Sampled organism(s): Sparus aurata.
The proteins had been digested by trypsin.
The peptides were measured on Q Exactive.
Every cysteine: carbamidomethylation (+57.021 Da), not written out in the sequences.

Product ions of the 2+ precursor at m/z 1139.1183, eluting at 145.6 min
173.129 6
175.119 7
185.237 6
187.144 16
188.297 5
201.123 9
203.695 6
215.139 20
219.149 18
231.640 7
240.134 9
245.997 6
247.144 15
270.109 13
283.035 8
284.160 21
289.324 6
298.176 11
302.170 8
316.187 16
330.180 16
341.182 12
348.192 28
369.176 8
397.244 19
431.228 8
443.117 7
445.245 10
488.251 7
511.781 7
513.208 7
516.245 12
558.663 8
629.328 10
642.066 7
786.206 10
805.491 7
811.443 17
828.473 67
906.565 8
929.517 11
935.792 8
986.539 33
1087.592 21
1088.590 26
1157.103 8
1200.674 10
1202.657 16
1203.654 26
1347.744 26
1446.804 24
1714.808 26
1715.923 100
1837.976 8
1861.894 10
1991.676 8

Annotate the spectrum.
175.119 y1; 828.473 y8; 929.517 y9; 986.539 y10; 1087.592 y11; 1200.674 y12; 1347.744 y13; 1446.804 y14; 1715.923 y17; 247.144 b2; 348.192 b3; 811.443 y8-NH3; 330.180 b3-H2O; 219.149 a2; 173.129 internal-VT-CO; 187.144 internal-TL-CO; 201.123 internal-VT; 215.139 internal-TL; 270.109 internal-PGD; 298.176 internal-TLT-H2O; 316.187 internal-TLT; 369.176 internal-PGDV; 516.245 internal-PGDVF; 629.328 internal-PGDVFL; 1088.590 y11 isotope

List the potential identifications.
#1 FVTLTPGDVFLTGTPPGVGVFR	99%

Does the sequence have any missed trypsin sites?
The peptide contains none.